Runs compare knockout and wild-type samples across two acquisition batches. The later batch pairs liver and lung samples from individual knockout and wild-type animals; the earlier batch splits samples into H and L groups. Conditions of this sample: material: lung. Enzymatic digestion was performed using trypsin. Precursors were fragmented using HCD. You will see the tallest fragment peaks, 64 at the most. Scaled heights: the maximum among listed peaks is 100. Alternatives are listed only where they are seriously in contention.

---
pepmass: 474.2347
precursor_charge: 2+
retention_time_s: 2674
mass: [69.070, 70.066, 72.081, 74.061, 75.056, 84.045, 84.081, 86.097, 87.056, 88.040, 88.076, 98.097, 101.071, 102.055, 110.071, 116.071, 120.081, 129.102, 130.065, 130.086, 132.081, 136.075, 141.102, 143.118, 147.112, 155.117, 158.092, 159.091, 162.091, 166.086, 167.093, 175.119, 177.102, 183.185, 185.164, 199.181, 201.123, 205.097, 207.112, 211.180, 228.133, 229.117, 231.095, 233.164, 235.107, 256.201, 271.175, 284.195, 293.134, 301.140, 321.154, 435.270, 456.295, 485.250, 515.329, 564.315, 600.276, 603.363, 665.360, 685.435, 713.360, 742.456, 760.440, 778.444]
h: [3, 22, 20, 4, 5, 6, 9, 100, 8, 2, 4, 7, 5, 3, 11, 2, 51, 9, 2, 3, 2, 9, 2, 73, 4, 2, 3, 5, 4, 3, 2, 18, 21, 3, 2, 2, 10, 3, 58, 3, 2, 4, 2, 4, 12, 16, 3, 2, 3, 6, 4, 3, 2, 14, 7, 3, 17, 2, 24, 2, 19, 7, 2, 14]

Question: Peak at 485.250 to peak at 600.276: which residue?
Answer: A residue mass of 115.027, that of aspartate (D), matches the observed gap of 115.026.

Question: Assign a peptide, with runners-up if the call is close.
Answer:
1. SFIDFYR (prob. 90%)

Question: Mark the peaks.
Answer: {"immonium L/I": 86.097, "immonium D": 88.040, "immonium F": 120.081, "immonium Y": 136.075, "y(1)-NH3": 158.092, "y(1)": 175.119, "ID-CO internal": 201.123, "a(2)": 207.112, "ID internal": 229.117, "b(2)": 235.107, "y(2)-NH3": 321.154, "y(3)": 485.250, "y(4)": 600.276, "y(5)": 713.360}

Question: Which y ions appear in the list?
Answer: y1, y3, y4 and y5.